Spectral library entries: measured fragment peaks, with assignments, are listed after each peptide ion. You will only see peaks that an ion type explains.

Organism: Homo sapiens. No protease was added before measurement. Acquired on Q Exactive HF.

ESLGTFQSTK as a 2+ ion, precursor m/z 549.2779
84.045 9 immonium E-H2O | 84.081 29 immonium K-NH3 | 86.097 100 immonium L/I
102.055 8 a1 | 120.081 13 immonium F | 129.103 39 y1-H2O
131.082 4 internal-GT-CO | 147.113 6 y1 | 159.077 5 internal-GT
171.114 5 internal-LG | 189.088 9 a2 | 199.071 17 b2-H2O
217.082 10 b2 | 312.156 10 b3-H2O | 335.192 24 y3
463.250 7 y4 | 610.320 25 y5 | 711.368 13 y6
750.378 15 y7-H2O | 768.392 59 y7
Confidence: 99%

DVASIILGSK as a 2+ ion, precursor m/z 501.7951
72.082 16 immonium V | 84.082 4 immonium K-NH3 | 86.097 47 immonium L/I
129.103 8 y1-H2O | 143.118 13 internal-VA-CO | 147.113 3 y1
159.077 2 internal-AS | 171.113 2 internal-VA | 173.129 4 internal-SI-CO
187.109 100 a2 | 199.181 6 internal-II-CO | 201.124 4 internal-SI
215.104 30 b2 | 227.177 3 internal-II | 234.145 2 y2
254.151 5 internal-ASI-H2O | 272.162 4 internal-ASI | 286.140 5 b3
291.168 11 y3 | 314.209 2 internal-SII | 355.161 5 b4-H2O
385.245 4 internal-ASII | 404.251 12 y4 | 517.335 12 y5
630.421 7 y6 | 717.455 18 y7 | 770.481 3 y8-H2O
788.490 37 y8
Confidence: 99%

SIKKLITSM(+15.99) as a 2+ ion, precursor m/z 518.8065
166.054 67 y1 | 173.129 100 a2 | 189.087 18 y2-CH4SO
201.124 26 b2 | 235.075 6 y2-H2O | 253.086 42 y2
354.134 22 y3 | 370.282 7 internal-IKK | 457.316 7 b4
483.367 11 internal-IKKL | 570.399 14 b5 | 644.395 6 y6-CH4SO
683.484 32 b6 | 708.399 19 y6 | 772.494 19 y7-CH4SO
784.529 18 b7 | 836.491 83 y7 | 871.562 14 b8
Confidence: 99%

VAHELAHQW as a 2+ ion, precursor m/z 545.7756
84.045 25 immonium E-H2O | 86.097 36 immonium L/I | 101.071 36 immonium Q
102.055 5 immonium E | 110.072 100 immonium H | 143.118 16 a2
159.092 14 immonium W | 171.113 7 b2 | 205.097 10 y1
209.103 10 internal-AH | 215.139 4 internal-EL-CO | 243.134 5 internal-EL
249.098 6 internal-HE-H2O | 266.125 7 internal-HQ | 267.109 8 internal-HE
290.162 7 b3-H2O | 308.172 24 b3 | 315.145 30 y2-H2O
316.129 15 y2-NH3 | 333.155 10 y2 | 338.146 6 internal-AHE
437.213 9 b4 | 450.244 5 internal-LAHQ | 451.232 16 internal-AHEL
470.214 10 y3 | 541.251 4 y4 | 550.299 10 b5
621.338 28 b6 | 654.336 11 y5 | 730.397 8 a7
758.393 16 b7 | 765.361 5 y6-H2O | 766.351 5 y6-NH3
783.378 20 y6 | 920.440 6 y7
Confidence: 99%

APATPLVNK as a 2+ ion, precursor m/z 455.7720
70.066 100 immonium P | 72.081 14 immonium V | 74.061 10 immonium T
84.081 27 immonium K-NH3 | 86.097 23 immonium L/I | 129.103 44 y1-H2O
130.086 9 y1-NH3 | 141.102 84 a2 | 147.113 12 y1
169.097 72 b2 | 173.092 6 internal-AT | 183.149 5 internal-PL-CO
211.144 8 internal-PL | 240.135 15 b3 | 244.129 7 y2-NH3
252.134 5 internal-PAT-H2O | 261.156 28 y2 | 270.145 23 internal-PAT
310.213 8 internal-PLV | 323.172 8 b4-H2O | 327.203 8 y6-H2O^2
341.182 8 b4 | 360.224 13 y3 | 424.254 7 internal-PLVN
473.308 5 y4 | 480.282 4 internal-PATPL | 570.361 72 y5
671.408 19 y6 | 742.446 32 y7 | 821.489 21 y8-H2O
839.498 35 y8
Confidence: 99%